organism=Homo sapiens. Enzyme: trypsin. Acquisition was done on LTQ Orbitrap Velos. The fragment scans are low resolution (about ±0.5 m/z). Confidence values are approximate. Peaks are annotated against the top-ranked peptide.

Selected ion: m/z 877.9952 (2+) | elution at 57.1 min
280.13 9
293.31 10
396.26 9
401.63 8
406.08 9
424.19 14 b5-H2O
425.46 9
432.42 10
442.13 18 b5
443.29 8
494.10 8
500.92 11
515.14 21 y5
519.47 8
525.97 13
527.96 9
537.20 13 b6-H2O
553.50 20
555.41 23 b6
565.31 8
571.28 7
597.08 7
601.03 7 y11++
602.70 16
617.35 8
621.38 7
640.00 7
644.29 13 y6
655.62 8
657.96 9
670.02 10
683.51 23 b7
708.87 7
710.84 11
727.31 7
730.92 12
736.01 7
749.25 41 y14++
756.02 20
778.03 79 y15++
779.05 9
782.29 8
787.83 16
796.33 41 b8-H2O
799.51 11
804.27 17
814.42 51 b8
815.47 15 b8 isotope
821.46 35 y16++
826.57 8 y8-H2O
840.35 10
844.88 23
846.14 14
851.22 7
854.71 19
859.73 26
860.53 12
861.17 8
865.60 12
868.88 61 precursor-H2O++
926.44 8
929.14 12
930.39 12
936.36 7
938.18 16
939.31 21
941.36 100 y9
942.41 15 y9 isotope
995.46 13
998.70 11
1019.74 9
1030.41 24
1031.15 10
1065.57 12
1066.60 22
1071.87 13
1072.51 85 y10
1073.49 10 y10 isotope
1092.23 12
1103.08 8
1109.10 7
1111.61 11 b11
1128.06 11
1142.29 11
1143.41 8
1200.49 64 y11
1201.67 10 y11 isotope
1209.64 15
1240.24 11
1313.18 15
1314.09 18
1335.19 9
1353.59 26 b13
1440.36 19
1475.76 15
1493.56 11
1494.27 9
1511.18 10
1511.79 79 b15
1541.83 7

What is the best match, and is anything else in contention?
LSGPSLKMPSLEISAPK
Confidence: very strong, 99%
Other possibilities: none

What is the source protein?
Neuroblast differentiation-associated protein AHNAK (AHNAK, Q09666), residues 4899 to 4915.

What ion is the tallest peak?
The signal at m/z 941.36 corresponds to y9, namely the last 9 residues (PSLEISAPK), charge 1+.

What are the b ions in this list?
b5, b6, b7, b8, b11, b13 and b15.